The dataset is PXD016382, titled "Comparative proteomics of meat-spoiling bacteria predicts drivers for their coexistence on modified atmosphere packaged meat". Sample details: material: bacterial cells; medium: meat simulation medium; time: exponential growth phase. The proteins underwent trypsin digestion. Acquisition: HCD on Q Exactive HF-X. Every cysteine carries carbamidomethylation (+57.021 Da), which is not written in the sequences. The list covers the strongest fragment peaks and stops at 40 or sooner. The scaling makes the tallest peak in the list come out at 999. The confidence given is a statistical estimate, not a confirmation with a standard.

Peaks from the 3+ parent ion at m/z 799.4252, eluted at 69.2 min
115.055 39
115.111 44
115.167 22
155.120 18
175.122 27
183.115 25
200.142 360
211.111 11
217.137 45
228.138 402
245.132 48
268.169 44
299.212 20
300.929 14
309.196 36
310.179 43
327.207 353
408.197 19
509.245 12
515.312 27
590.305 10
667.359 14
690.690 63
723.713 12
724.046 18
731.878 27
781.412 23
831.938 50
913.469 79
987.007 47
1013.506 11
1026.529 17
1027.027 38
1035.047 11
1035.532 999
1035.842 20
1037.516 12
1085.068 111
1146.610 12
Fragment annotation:
y1: 175.122
a2: 200.142
b2-NH3: 211.111
PF-CO internal: 217.137
b2: 228.138
PF internal: 245.132
a3: 299.212
b3-H2O: 309.196
b3-NH3: 310.179
b3: 327.207
PFY internal: 408.197
PFYT internal: 509.245
y4: 515.312
y11++: 667.359
y17+++: 690.690
y18+++: 723.713
y18+++ M+1: 724.046
y12++: 731.878
y13++: 781.412
y14++: 831.938
y15++: 913.469
y16++: 987.007
y17-H2O++: 1026.529
y17-NH3++: 1027.027
y17++: 1035.532
y18++: 1085.068
Peptide candidates:
1. NLVPFYTVEEFVNSLESPRR - 99%
Formula: C109H166N28O33; Monoisotopic mass: 2395.2172 Da; Backbone bonds with an ion: 10 of 19; Source protein: 6-phosphogluconate dehydrogenase, decarboxylating (gndA, A0A1D2LDY5); Residues: 50-69; Precursor neutral mass: 2395.254 Da